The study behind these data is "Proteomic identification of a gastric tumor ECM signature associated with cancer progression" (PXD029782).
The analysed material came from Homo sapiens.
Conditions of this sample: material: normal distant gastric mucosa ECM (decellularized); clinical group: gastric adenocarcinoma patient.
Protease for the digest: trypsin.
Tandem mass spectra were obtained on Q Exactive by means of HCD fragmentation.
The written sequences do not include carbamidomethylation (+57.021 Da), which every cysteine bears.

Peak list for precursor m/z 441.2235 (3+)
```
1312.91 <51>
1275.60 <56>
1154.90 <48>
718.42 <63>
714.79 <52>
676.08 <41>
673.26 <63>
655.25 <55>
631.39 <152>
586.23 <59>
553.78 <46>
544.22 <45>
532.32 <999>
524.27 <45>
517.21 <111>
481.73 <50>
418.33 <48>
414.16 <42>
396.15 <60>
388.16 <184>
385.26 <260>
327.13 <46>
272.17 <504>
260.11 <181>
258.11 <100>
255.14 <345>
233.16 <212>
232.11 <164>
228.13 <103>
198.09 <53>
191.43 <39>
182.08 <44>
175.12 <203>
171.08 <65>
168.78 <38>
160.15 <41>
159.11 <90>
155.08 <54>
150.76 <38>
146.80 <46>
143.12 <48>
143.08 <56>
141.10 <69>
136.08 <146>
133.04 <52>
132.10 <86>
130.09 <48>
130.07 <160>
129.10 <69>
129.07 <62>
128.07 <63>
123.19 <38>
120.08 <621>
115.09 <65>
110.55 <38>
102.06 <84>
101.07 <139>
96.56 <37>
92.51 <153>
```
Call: CVQESSVFIPR
Posterior probability: 99%
Modified residues: only the fixed ones
Molecular formula: C57H92N16O18S
Calculated mass: 1320.6496 Da
Error: -0.7 ppm
Matched intensity: 63%
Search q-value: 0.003
Source protein: C-X-C motif chemokine 13 (CXCL13, O43927)
Organism: Homo sapiens
Observed mass: 1320.649 Da
Order not fixed by the main ion series: C1-V2
Annotation:
```
1312.91 <51> (none)
1275.60 <56> (none)
1154.90 <48> (none)
718.42 <63> (y(6))
714.79 <52> (none)
676.08 <41> (none)
673.26 <63> (b(6)-H2O)
655.25 <55> (none)
631.39 <152> (y(5))
586.23 <59> (b(5)-H2O)
553.78 <46> (none)
544.22 <45> (none)
532.32 <999> (y(4))
524.27 <45> (none)
517.21 <111> (b(4))
481.73 <50> (none)
418.33 <48> (none)
414.16 <42> (none)
396.15 <60> (none)
388.16 <184> (b(3))
385.26 <260> (y(3))
327.13 <46> (none)
272.17 <504> (y(2))
260.11 <181> (b(2))
258.11 <100> (QE internal)
255.14 <345> (y(2)-NH3)
233.16 <212> (none)
232.11 <164> (a(2))
228.13 <103> (VQ internal)
198.09 <53> (none)
191.43 <39> (none)
182.08 <44> (none)
175.12 <203> (y(1))
171.08 <65> (none)
168.78 <38> (none)
160.15 <41> (none)
159.11 <90> (none)
155.08 <54> (none)
150.76 <38> (none)
146.80 <46> (none)
143.12 <48> (none)
143.08 <56> (none)
141.10 <69> (none)
136.08 <146> (none)
133.04 <52> (a(1))
132.10 <86> (none)
130.09 <48> (none)
130.07 <160> (none)
129.10 <69> (none)
129.07 <62> (none)
128.07 <63> (none)
123.19 <38> (none)
120.08 <621> (F immonium)
115.09 <65> (none)
110.55 <38> (none)
102.06 <84> (E immonium)
101.07 <139> (Q immonium)
96.56 <37> (none)
92.51 <153> (none)
```